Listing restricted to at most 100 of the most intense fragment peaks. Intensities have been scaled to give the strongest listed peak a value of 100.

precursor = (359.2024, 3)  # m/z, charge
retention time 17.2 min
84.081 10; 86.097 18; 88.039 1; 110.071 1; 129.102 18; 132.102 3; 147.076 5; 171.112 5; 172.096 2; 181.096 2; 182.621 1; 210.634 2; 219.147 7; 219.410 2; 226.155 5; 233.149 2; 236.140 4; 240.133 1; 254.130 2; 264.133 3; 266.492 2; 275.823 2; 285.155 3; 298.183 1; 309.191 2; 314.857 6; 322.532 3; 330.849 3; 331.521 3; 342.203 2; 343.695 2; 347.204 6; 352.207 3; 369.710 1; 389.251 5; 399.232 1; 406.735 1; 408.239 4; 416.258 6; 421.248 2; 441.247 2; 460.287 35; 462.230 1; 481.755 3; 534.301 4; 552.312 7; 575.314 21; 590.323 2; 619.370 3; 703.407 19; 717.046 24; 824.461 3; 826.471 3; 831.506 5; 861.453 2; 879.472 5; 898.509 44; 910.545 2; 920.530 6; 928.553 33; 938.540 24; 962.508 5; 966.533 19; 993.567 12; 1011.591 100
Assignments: y1 +L 132.102; y2 +T 233.149; y3 +R 389.251; y4 +A 460.287; y5 +D 575.314; y6 +K 703.407; y6(2+) 352.207; y7 +K 831.506; y7(2+) 416.258; y8 +P 928.553; y6-NH3(2+) 343.695; y8-H2O 910.545; b2-CH4SO 181.096; b3-CH4SO 309.191; b5-CH4SO 552.312; Imm-K-NH3 84.081; Imm-L/I 86.097; Imm-D 88.039
Peptide candidates:
- M[Oxidation]PKKDARTL - 99%
Modified residues: oxidation on M1
Chemical formula: C45H82N14O14S
Calculated mass: 1074.5856 Da
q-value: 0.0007
From protein: General transcription factor IIE subunit 1 (GTF2E1, P29083)
Residues: 168-176
Species: Homo sapiens
Measured neutral mass: 1074.585 Da
Residues whose order the peaks leave open: none

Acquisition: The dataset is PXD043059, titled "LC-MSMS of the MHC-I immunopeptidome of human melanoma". Species: Homo sapiens. The sample: extract: MHC class I immunoprecipitated peptides. No protease step here; the peptides were measured undigested. Run on orbitrap.